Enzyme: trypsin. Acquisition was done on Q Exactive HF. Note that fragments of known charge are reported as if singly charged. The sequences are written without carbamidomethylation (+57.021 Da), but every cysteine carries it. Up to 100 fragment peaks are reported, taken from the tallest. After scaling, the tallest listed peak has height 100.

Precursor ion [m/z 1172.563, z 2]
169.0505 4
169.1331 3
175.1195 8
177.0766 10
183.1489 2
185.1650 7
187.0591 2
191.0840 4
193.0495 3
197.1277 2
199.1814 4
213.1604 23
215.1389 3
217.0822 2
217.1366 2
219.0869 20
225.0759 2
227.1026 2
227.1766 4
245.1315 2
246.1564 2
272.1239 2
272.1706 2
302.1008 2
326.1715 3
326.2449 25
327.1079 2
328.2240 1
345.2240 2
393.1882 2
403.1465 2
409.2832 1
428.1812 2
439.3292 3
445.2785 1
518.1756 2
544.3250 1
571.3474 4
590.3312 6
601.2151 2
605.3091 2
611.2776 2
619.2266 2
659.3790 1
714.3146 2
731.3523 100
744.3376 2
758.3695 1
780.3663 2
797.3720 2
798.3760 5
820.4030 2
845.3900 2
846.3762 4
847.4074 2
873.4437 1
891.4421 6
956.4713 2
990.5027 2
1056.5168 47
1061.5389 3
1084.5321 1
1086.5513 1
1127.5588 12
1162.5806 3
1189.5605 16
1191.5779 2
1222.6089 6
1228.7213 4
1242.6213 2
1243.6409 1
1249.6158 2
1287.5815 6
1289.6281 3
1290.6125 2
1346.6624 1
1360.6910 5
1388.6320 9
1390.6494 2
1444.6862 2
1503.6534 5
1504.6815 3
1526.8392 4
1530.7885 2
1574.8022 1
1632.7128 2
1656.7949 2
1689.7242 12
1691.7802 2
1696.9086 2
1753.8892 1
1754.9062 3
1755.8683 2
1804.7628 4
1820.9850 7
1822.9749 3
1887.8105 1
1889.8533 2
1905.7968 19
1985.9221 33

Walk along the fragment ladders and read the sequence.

Neutral mass 2343.111 Da (precursor m/z 1172.563, 2+).

y series, read from the C-terminus, starting from water plus a proton (19.018):
y1 175.1195: +156.1017 = R
y2 246.1564: +71.0369 = A
y3 345.2240: +99.0676 = V
y(n) 731.3523: +386.1283 = a stretch of undetermined residues
y(n) 846.3762: +115.0239 = D
y(n) 1056.5168: +210.1406 = possibly L/I + P (order not shown)
y(n) 1127.5588: +71.0420 = A
y(n) 1287.5815: +160.0227 = C(+57.02)
y(n) 1388.6320: +101.0505 = T
y(n) 1503.6534: +115.0214 = D
y(n) 1632.7128: +129.0594 = E
y(n) 1689.7242: +57.0114 = G
y(n) 1804.7628: +115.0386 = D
y(n) 1905.7968: +101.0340 = T
What is left from the last y ion to MH+: 438.32 = a stretch of undetermined residues

b ladder (N-terminus first), start = proton (1.007):
b2 213.1604: +212.1531 = possibly L/I + V (order not shown)
b3 326.2449: +113.0845 = L/I
b4 439.3292: +113.0843 = L/I

Sequence with mass gaps: <212.1531>LLTDGEDTCA<210.1406>D<386.1283>VAR. Leu and Ile weigh the same, so both are written L.

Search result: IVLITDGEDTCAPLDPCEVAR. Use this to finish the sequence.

- IV: calculated 212.152, observed 212.1531
- PL: calculated 210.137, observed 210.1406
- PC(+57.02)E: calculated 386.126, observed 386.1283
The peptide's calculated mass is 2343.109 Da.

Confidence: high, 99%
Labelled peaks:
y1: 175.1195
a2: 185.1650
internal IT-H2O: 197.1277
internal LI-CO: 199.1814
b2: 213.1604
internal IT: 215.1389
internal TD: 217.0822
internal LI: 227.1766
y2: 246.1564
internal DGE: 302.1008
internal PLD: 326.1715
b3: 326.2449
internal LIT: 328.2240
y3: 345.2240
internal TDGE: 403.1465
b4: 439.3292
y6: 731.3523
y7: 846.3762
y9: 1056.5168
y10: 1127.5588
y11: 1287.5815
y12: 1388.6320
y13: 1503.6534
y14: 1632.7128
y15: 1689.7242
y16: 1804.7628
y17: 1905.7968